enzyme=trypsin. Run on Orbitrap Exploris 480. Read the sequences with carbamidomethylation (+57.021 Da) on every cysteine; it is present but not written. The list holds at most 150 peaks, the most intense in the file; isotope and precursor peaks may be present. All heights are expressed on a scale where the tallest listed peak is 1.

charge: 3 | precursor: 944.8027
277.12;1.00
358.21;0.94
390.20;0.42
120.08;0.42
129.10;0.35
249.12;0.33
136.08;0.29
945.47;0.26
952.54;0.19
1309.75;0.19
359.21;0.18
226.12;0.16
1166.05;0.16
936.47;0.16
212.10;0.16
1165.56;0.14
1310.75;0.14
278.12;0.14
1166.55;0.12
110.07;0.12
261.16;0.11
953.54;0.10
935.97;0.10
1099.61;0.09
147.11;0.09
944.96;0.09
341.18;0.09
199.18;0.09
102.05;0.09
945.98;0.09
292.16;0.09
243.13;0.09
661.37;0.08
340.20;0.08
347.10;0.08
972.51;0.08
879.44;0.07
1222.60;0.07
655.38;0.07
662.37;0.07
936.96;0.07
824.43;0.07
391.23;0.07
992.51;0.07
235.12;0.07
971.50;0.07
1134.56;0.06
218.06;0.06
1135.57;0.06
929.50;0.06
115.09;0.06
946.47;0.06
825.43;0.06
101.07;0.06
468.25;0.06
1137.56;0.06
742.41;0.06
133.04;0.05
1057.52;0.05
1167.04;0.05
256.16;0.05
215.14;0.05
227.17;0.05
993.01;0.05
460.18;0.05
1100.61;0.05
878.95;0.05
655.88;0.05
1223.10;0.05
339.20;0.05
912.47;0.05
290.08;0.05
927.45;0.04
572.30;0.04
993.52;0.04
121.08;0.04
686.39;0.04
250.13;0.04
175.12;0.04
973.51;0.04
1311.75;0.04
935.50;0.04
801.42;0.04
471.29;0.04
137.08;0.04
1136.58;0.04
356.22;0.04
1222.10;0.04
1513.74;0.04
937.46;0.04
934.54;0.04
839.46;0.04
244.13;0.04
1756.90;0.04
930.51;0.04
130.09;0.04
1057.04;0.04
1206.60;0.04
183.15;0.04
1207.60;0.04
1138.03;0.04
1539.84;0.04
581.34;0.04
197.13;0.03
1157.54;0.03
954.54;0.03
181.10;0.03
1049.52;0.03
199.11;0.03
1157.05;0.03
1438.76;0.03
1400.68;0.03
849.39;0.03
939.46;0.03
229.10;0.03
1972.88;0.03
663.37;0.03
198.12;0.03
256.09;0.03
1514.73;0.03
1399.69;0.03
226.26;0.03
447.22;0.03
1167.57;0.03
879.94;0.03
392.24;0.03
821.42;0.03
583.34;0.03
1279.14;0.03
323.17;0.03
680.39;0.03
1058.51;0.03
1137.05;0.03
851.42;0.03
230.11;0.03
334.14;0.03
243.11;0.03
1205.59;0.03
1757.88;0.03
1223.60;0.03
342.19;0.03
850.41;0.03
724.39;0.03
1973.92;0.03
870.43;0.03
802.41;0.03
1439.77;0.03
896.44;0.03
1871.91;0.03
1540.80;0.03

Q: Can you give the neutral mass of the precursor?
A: 2831.386 Da, the result of (m/z minus 1.00728) times 3.

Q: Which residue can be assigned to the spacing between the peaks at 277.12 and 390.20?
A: The residue mass of leucine or isoleucine (L/I) is 113.08, which matches the gap of 113.08.

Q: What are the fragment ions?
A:
mz,ion
102.05,immonium E
120.08,immonium F
121.08,immonium F iso1
129.10,y1-H2O+
130.09,y1-NH3+
133.04,immonium C(cam)
147.11,y1+
197.13,internal TI-H2O
199.18,internal LL-CO
212.10,internal PN
215.14,internal TI
218.06,internal GC
227.17,internal LL
243.13,internal EL
244.13,y2-NH3+
249.12,a2+
250.13,a2+ iso1
261.16,y2+
277.12,b2+
278.12,b2+ iso1
290.08,internal CE
340.20,y3-H2O+
341.18,y3-NH3+
342.19,y3-NH3+ iso1
347.10,internal GCE
356.22,internal ELL
358.21,y3+
359.21,y3+ iso1
390.20,b3+
460.18,internal LGCE
471.29,y4+
655.38,y12++
655.88,y12++ iso1
686.39,y6+
801.42,y7+
849.39,b7+
870.43,y16-NH3++
878.95,y16++
912.47,y8-NH3+
927.45,y17-NH3++
929.50,y8+
930.51,y8+ iso1
935.97,y17++
936.47,y17++ iso1
936.96,y17++ iso2
937.46,y17++ iso3
992.51,y18++
993.01,y18++ iso1
993.52,y18++ iso2
1057.04,y19++
1099.61,y10+
1100.61,y10+ iso1
1137.05,y20++
1157.05,y21-NH3++
1165.56,y21++
1166.05,y21++ iso1
1166.55,y21++ iso2
1167.04,y21++ iso3
1222.10,y22++
1222.60,y22++ iso1
1223.10,y22++ iso2
1223.60,y22++ iso3
1309.75,y12+
1310.75,y12+ iso1
1311.75,y12+ iso2
1438.76,y13+
1439.77,y13+ iso1
1539.84,y14+
1756.90,y16+

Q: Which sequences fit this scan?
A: FELLGCELNGCTEPLGLKDNTIPNK
Estimated probability: 0.99